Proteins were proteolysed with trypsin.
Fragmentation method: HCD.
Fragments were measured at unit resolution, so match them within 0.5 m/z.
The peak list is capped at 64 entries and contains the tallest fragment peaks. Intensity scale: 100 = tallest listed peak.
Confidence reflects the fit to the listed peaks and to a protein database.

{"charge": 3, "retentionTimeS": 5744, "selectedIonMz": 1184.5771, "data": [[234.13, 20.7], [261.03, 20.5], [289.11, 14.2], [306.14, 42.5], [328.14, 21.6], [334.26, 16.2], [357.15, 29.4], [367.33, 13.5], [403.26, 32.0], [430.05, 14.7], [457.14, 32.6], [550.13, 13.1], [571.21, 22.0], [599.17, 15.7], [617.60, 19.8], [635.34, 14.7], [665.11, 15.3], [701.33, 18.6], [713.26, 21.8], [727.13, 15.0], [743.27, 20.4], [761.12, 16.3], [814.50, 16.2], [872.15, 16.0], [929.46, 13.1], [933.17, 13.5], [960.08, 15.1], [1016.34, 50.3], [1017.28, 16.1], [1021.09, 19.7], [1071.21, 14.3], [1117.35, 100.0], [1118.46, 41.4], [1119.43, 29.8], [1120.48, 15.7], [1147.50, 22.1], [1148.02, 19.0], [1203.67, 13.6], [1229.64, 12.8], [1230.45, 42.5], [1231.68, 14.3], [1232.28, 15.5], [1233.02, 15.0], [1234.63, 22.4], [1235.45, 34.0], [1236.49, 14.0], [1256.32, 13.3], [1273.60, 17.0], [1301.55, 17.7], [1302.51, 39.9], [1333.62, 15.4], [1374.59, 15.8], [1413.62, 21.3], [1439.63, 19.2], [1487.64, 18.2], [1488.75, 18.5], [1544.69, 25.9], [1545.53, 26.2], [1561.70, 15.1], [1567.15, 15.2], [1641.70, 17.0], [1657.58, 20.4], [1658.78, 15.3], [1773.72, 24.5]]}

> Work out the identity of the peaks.
a2 at 306.14, y3-H2O at 328.14, y6²⁺ at 357.15, y4 at 403.26, y5 at 550.13, y6 at 713.26, y8 at 929.46, y9 at 1016.34, y9 13C at 1017.28, y10 at 1117.35, y10 13C at 1118.46, b10 at 1147.50, y11 at 1230.45, y12 at 1301.55, y24²⁺ at 1333.62, y13-NH3 at 1413.62, y14 at 1487.64, y15 at 1544.69, y15 13C at 1545.53, y29²⁺ at 1561.70, y16 at 1657.58, y16 13C at 1658.78

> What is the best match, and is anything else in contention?
* WFPSGSKPFIYQEVIDLGGEAITSSEYFGNGR (99%)